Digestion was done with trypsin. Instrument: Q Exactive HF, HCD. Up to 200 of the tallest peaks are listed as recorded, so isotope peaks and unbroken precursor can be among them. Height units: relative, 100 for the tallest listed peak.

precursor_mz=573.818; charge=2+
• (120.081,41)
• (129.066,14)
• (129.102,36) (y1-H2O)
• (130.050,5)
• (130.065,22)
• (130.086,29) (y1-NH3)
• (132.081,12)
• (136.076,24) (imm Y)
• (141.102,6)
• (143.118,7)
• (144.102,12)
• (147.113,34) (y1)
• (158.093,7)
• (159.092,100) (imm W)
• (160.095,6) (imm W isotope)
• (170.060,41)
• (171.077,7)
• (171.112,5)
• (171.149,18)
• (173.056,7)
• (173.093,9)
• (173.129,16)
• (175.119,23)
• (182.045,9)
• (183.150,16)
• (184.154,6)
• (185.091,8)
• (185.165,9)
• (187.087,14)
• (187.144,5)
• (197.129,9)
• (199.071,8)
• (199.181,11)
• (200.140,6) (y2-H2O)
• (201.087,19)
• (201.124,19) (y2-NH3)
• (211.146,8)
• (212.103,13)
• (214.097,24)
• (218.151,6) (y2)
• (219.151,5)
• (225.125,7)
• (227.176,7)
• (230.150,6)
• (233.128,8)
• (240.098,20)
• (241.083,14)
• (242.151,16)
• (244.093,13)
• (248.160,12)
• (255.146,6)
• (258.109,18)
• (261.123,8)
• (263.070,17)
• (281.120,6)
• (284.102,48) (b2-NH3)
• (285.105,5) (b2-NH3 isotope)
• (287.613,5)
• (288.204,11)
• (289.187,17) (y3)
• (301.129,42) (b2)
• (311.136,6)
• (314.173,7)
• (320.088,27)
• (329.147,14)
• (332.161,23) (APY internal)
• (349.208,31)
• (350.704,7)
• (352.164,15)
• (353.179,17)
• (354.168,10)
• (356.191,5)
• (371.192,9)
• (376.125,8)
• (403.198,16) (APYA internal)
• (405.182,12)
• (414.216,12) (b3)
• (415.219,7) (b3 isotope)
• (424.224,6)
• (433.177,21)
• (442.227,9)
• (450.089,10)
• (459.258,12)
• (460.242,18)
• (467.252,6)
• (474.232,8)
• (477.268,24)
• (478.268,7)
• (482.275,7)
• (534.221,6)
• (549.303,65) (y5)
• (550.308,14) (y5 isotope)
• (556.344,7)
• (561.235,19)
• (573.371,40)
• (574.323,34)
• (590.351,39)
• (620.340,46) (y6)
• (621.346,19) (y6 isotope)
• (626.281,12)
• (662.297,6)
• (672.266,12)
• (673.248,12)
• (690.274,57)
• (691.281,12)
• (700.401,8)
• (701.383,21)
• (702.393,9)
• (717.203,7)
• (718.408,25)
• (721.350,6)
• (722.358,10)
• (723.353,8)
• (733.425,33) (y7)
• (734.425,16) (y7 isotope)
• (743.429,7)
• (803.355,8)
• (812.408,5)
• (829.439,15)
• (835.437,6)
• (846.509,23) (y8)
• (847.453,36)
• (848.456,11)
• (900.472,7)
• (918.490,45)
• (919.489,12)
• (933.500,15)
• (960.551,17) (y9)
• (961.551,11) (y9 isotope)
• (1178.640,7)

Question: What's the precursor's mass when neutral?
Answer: Multiplying (m/z − 1.00728) by 2 gives a neutral mass of 1145.621 Da.

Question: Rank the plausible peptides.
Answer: WNLLAPYAAK (0.99)
Looks chimeric with: DM[Oxidation]GLQELAEQLQTTK/3 at m/z 574.29, with 248.160 y2 | 263.070 b2 | 349.208 y3 | 433.177 b4 | 477.268 y4 | 561.235 b5 | 590.351 y5 | 690.274 b6 | 718.408 y6 | 803.355 b7 | 847.453 y7 | 918.490 y8